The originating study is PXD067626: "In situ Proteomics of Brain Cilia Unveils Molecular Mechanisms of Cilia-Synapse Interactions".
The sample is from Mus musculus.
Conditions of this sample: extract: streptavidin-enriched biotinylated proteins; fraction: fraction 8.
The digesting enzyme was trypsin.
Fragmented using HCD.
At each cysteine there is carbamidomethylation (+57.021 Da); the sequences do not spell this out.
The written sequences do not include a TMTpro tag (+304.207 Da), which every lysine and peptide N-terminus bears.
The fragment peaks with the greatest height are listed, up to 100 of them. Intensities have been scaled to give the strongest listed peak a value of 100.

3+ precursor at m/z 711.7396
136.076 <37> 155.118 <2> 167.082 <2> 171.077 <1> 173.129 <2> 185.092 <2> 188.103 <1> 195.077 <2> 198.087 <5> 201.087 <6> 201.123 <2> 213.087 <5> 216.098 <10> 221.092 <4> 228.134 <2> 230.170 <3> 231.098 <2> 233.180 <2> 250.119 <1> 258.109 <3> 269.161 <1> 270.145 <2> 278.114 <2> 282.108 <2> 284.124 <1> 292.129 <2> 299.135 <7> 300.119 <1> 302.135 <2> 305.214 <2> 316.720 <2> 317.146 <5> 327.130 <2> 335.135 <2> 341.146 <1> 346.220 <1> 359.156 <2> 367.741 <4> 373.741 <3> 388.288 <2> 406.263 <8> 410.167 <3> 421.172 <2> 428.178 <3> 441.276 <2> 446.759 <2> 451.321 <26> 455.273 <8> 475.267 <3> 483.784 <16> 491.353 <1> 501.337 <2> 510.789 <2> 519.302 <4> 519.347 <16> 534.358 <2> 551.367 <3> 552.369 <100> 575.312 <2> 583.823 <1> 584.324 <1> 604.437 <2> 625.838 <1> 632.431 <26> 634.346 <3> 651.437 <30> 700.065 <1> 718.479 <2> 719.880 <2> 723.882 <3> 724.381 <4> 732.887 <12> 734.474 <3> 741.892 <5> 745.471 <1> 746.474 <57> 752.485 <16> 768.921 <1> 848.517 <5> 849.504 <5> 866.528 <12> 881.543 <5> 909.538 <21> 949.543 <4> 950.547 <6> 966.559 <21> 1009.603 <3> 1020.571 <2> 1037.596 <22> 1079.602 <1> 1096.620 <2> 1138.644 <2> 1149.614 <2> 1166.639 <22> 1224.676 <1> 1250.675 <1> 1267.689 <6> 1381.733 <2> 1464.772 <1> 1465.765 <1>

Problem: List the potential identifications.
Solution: TLLNYGAETNTVTK
Confidence in the match: confident

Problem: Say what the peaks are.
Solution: 552.37 (y2), 746.47 (b4), 136.08 (Y immonium), 651.44 (y3), 632.43 (b3), 451.32 (y1), 1037.60 (b7), 1166.64 (b8), 909.54 (b5), 966.56 (b6), 519.35 (b2), 752.49 (y4), 866.53 (y5), 216.10 (internal TN), 406.26 (b1), 299.14 (internal TNT-H2O), 1267.69 (b9), 201.09 (internal AE), 950.55 (y6-NH3), 849.50 (y5-NH3), 317.15 (internal TNT), 213.09 (internal ET-H2O), 198.09 (internal TN-H2O), 881.54 (a5), 848.52 (y5-H2O), 367.74 (y4-H2O++), 221.09 (internal YG), 258.11 (internal GAE), 1009.60 (a7), 734.47 (y4-H2O), 278.11 (internal NY), 718.48 (a4), 173.13 (internal TV-CO), 421.17 (internal YGAE), 305.21 (intact tag), 1381.73 (b10), 1020.57 (b7-NH3), 335.14 (internal NYG), 501.34 (b2-H2O), 534.36 (y2-H2O), 228.13 (internal LN), 292.13 (internal YGA), 1138.64 (a8), 604.44 (a3), 1149.61 (b8-NH3), 231.10 (internal ET), 1096.62 (y7), 201.12 (internal TV), 302.14 (internal AET), 359.16 (internal GAET), 284.12 (internal AET-H2O), 188.10 (internal TN-CO), 1079.60 (y7-NH3), 491.35 (a2), 1464.77 (b11-H2O), 1465.77 (b11-NH3), 1224.68 (y9), 250.12 (internal NY-CO)

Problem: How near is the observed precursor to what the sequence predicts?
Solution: Expected m/z 711.7398; deviation -0.2 ppm.